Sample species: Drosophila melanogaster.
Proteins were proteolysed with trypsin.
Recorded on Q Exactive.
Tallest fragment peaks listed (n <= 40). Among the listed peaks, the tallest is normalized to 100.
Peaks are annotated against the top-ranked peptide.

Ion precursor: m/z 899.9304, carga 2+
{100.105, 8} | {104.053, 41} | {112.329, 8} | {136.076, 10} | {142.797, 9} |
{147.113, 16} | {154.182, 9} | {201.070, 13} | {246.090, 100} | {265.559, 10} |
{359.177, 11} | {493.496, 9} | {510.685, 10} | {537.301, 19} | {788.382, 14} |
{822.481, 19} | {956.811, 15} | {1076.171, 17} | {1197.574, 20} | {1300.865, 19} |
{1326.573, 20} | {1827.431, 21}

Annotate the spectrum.
147.113 [y1], 537.301 [y4], 822.481 [y7], 1197.574 [y10], 246.090 [b2], 359.177 [b3], 104.053 [Imm-M], 136.076 [Imm-Y]

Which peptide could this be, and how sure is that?
MNINEMEDTALNLYK
Assignment confidence: 0.85
Competing matches: none close